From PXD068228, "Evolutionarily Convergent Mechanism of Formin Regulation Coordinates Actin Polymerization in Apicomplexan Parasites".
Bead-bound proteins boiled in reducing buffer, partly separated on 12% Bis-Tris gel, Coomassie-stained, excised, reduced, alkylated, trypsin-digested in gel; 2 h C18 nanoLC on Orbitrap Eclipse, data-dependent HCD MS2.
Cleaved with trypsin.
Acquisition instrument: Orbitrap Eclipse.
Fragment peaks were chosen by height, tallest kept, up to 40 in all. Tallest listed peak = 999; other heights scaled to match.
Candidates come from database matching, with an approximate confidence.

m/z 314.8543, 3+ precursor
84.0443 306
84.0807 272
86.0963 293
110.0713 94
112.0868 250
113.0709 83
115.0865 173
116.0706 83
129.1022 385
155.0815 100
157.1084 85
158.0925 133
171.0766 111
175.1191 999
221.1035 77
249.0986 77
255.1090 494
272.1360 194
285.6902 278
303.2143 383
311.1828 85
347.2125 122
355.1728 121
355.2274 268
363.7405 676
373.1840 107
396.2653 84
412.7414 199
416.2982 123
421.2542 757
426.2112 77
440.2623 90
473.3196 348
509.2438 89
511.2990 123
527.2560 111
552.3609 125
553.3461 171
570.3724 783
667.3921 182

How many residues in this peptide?
It contains 8 residues.

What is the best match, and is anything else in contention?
{"TDRPGLKR": "very strong"}

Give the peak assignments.
175.1191 → y1
570.3724 → y5
421.2542 → y7++
363.7405 → y6++
303.2143 → y2
473.3196 → y4
86.0963 → imm L/I
285.6902 → y5++
84.0807 → imm K-NH3
355.2274 → y6-NH3++
112.0868 → imm R-NH3
412.7414 → y7-NH3++
272.1360 → internal DR
553.3461 → y5-NH3
158.0925 → y1-NH3
416.2982 → y3
355.1728 → b3-H2O
527.2560 → b5
373.1840 → b3
155.0815 → internal PG
509.2438 → b5-H2O
157.1084 → y1-H2O
311.1828 → internal RPG
426.2112 → internal DRPG

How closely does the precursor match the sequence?
Theory gives m/z 314.8542; the error is then +0.4 ppm.

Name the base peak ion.
The peak at m/z 175.1191 is y1: the last residue (R), charge 1+.